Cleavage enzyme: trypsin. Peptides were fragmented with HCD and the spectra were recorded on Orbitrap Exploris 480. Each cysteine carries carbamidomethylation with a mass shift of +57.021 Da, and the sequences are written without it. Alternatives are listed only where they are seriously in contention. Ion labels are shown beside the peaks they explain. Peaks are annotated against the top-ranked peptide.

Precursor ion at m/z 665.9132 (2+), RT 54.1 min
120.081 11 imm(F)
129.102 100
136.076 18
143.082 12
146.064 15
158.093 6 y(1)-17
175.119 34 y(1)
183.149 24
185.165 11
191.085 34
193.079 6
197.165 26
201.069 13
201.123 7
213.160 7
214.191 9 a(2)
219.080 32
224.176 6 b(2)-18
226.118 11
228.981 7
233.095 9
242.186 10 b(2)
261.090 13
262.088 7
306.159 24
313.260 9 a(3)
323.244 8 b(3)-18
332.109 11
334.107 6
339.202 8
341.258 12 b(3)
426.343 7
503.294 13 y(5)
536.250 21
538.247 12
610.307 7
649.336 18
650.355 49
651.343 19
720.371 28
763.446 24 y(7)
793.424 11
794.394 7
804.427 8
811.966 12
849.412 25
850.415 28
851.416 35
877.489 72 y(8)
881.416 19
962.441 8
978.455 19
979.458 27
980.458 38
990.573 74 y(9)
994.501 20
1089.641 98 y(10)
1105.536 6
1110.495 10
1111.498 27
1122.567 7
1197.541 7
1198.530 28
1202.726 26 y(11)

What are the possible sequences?
KIVINIFGGITR, probability 0.99